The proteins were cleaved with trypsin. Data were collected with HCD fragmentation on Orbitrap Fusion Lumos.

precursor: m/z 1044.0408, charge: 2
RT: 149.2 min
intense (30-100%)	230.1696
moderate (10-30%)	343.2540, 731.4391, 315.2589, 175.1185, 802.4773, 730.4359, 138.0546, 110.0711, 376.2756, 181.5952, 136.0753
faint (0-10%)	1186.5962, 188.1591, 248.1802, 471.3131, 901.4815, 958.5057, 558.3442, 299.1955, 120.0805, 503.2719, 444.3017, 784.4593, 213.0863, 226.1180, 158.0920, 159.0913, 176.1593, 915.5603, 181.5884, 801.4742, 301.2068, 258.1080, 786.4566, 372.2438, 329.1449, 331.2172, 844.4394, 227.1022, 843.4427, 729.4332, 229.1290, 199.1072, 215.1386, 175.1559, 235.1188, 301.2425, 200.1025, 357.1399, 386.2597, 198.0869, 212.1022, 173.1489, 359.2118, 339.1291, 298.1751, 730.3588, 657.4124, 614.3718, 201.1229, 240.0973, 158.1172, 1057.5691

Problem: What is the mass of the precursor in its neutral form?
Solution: Using (m/z − 1.00728) × 2, the mass is 2086.067 Da.

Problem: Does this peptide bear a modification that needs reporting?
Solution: Yes, the peptide carries a TMT 6/10/11-plex tag on the N-terminus.

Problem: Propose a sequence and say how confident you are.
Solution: (+229.16)-LQSVEDGVQAAQEAWAR
Confidence: very high, 99%

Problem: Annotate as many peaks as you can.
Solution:
158.0920  y1-NH3
159.0913  immonium W
175.1185  y1
229.1290  y2-NH3
230.1696  tag ion
315.2589  a1
329.1449  AQE internal
343.2540  b1
471.3131  b2
503.2719  y4
558.3442  b3
657.4124  b4
786.4566  b5
901.4815  b6
958.5057  b7
1057.5691  b8
1186.5962  y11

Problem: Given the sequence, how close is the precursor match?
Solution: The calculated m/z equals 1044.0396; accordingly, the error equals +1.2 ppm.

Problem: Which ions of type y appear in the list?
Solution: y1, y4 and y11.